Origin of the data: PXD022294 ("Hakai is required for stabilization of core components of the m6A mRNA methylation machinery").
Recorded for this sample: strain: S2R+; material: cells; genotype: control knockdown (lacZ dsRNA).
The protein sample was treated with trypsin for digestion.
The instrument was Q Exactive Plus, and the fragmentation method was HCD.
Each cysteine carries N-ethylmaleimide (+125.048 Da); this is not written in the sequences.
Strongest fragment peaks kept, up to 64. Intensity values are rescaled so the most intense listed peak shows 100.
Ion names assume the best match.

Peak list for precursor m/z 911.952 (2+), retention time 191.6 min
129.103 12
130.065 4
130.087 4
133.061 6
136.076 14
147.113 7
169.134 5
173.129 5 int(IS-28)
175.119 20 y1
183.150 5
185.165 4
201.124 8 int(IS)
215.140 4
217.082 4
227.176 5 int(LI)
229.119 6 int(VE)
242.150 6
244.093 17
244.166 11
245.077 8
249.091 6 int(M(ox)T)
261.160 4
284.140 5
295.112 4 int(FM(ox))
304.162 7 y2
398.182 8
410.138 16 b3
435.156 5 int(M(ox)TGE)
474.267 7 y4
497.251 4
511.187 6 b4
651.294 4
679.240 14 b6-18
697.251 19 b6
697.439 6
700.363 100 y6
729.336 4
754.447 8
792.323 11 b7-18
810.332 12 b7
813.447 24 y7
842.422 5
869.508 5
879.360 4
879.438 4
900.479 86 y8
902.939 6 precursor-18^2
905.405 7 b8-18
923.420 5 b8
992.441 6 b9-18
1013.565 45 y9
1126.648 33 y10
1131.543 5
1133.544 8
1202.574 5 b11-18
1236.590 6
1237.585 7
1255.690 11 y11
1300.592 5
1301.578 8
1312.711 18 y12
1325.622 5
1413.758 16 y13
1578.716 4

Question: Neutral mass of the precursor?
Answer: Neutral mass = 2 × (m/z − 1.00728) = 1821.889 Da.

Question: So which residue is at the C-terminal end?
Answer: R (arginine).

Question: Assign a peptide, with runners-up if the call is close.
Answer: DFM(ox)TGELISIPEAVER [confident, 99%]

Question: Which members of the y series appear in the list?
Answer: y1, y2, y4, y6, y7, y8, y9, y10, y11, y12 and y13.

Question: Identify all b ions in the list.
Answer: b3, b4, b6, b7 and b8.

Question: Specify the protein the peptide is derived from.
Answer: Short stop, isoform H (shot, A1Z9J3), residues 1832 to 1847.

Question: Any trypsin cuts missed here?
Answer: None were missed.